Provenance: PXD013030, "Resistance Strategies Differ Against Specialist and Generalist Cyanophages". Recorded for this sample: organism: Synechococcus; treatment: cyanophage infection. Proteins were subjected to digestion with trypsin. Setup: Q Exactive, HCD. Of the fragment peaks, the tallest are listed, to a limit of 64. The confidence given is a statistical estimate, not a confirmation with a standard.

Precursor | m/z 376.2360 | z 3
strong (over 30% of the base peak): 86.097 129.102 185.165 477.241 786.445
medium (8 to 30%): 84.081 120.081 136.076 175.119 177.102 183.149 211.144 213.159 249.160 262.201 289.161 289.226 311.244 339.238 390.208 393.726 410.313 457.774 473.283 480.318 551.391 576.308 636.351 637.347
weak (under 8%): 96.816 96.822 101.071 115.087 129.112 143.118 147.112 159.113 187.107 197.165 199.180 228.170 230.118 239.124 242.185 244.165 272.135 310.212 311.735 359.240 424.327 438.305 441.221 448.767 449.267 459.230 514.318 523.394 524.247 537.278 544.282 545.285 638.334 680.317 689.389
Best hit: VIKPLVSTNR [confident, 99%]
Modified residues: none; Chemical formula: C50H91N15O14; Monoisotopic mass: 1125.6870 Da; Precursor error: -0.7 ppm; Precursor neutral mass: 1125.686 Da; Order not shown by the fragments: none
Assigned peaks: 175.119 is y1+, 289.161 is y2+, 390.208 is y3+, 477.241 is y4+, 239.124 is y4++, 576.308 is y5+, 689.389 is y6+, 786.445 is y7+, 393.726 is y7++, 457.774 is y8++, 514.318 is y9++, 213.159 is b2+, 438.305 is b4+, 551.391 is b5+, 272.135 is y2-NH3+, 459.230 is y4-H2O+, 230.118 is y4-H2O++, 448.767 is y8-H2O++, 211.144 is b4-NH3++, 185.165 is a2+, 410.313 is a4+, 523.394 is a5+, 159.113 is int. VS-CO, 187.107 is int. VS, 242.185 is int. IK, 310.212 is int. PLV, 339.238 is int. IKP, 84.081 is imm(K-NH3), 86.097 is imm(L/I), 129.112 is imm(R)